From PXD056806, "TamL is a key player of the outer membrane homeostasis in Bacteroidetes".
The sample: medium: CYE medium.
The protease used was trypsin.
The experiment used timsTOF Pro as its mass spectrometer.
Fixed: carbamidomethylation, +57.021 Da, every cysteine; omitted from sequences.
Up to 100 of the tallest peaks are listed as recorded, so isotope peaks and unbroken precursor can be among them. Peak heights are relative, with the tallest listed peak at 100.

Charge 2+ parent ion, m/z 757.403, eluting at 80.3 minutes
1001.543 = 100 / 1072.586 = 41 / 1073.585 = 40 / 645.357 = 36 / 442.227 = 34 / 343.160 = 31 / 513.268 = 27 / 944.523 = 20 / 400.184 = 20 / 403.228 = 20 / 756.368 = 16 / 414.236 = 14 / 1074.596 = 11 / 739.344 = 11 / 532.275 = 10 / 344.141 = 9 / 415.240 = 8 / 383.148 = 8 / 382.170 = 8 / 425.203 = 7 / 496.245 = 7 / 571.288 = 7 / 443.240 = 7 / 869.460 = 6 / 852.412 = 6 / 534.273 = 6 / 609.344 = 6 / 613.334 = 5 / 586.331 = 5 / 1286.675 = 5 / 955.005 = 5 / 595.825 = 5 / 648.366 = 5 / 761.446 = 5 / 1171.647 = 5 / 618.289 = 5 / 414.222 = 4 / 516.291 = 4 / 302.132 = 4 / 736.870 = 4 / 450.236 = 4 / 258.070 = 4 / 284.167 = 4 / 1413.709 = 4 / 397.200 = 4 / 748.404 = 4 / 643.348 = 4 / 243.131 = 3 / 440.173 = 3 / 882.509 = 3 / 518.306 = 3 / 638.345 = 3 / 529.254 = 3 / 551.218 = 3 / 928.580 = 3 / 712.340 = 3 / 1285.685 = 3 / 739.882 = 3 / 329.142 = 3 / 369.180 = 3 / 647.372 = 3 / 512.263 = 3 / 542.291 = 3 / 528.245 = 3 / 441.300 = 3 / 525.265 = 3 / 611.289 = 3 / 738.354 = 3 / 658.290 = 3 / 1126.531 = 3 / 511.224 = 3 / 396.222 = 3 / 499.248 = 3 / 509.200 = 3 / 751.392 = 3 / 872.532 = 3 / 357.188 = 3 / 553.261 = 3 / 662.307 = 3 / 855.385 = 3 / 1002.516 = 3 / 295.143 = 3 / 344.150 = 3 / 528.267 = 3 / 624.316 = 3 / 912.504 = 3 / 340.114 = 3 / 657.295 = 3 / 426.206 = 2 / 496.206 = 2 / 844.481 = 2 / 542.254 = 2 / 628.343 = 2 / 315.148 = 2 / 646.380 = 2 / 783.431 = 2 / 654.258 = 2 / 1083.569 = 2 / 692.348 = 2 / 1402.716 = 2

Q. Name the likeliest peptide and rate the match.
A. LDNVAGWILELDR (99%)

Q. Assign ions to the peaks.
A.
y8 1001.54
y9 1072.59
y9 iso1 1073.59
y5 645.36
b4 442.23
b3 343.16
b5 513.27
y7 944.52
internal DNVA 400.18
y3 403.23
a4 414.24
y9 iso2 1074.60
b7-NH3 739.34
y4 532.28
a4 iso1 415.24
b4-NH3 425.20
b5-NH3 496.25
b8 869.46
b8-NH3 852.41
y10(2+) 586.33
y10 1171.65
p-H2O(2+) 748.40
y11(2+) 643.35
y11 1285.69
b7-H2O 738.35
b6-NH3 553.26
b4-NH3 iso1 426.21
y5-NH3 628.34
internal AGW 315.15
y12-NH3(2+) 692.35

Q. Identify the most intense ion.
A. It is y8 at m/z 1001.543: the last 8 residues (GWILELDR), charge 1+.

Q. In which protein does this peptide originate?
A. Energy-dependent translational throttle protein EttA (ettA, A0A1M5SNN9), residues 231 to 243.